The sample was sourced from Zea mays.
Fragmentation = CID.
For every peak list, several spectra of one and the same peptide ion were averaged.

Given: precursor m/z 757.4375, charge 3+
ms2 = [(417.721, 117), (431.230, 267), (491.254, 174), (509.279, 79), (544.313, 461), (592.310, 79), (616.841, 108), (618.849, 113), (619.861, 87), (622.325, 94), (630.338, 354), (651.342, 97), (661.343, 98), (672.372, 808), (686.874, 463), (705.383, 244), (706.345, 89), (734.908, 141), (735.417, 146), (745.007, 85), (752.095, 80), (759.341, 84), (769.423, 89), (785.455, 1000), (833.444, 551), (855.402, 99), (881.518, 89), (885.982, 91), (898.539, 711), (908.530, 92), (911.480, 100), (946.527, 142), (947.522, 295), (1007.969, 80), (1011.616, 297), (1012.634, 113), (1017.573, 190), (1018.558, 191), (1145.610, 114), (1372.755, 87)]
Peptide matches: {"KYQATLQLAQNLLLQLQQR": 0.99}
Elemental formula: C101H172N30O29 | Order taken from the database: K1-A4, Q17-R19
Identified fragments: 431.230 y3, 491.254 b4, 509.279 b9++, 544.313 y4, 592.310 b5, 618.849 y10-NH3++, 630.338 b11++, 672.372 y5, 686.874 b12++, 705.383 b6, 734.908 b13-NH3++, 735.417 b13-NH3++ isotope, 785.455 y6, 833.444 b7, 881.518 y7-NH3, 898.539 y7, 946.527 b8, 1011.616 y8, 1012.634 y8 isotope, 1017.573 b9, 1145.610 b10, 1372.755 b12